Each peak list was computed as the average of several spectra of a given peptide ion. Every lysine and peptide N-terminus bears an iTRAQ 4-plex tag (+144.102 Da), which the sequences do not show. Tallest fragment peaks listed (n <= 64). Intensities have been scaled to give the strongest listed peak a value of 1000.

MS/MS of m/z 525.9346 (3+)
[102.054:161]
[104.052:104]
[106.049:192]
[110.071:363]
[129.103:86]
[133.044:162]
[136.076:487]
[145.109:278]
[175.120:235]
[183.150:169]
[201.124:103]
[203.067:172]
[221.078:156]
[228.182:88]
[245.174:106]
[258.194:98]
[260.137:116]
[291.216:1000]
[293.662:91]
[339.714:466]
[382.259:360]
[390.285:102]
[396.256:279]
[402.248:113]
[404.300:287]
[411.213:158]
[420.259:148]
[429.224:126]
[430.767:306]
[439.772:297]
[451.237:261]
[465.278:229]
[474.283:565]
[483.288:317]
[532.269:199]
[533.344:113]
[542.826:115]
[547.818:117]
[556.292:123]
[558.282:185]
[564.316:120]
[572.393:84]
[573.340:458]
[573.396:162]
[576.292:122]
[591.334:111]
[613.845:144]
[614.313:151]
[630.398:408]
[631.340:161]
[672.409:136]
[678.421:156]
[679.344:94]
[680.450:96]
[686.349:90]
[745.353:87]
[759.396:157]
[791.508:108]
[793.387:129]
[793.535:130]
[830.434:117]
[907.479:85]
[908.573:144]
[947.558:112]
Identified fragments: y1 106.049; y2 221.078; b3 678.421; b3^2+ 339.714; b4 791.508; b4^2+ 396.256; b5^2+ 439.772; b6^2+ 483.288; b8^2+ 613.845; y2-H2O 203.067; b5-H2O^2+ 430.767; b6-H2O 947.558; b6-H2O^2+ 474.283; b7-H2O^2+ 547.818; imm. E 102.054; tag ion 145.109
Proposed peptide: KFNISSFNEDS
Estimated probability: 0.99
Not ruled out: none in contention
Molecular formula: C64[13C]6H106N16[15N]2O23; Cleavages seen: 7 of 10; Residues whose order the peaks leave open: K1-N3, F7-N8

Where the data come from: The sample comes from Plasmodium falciparum. The spectra were recorded with HCD fragmentation.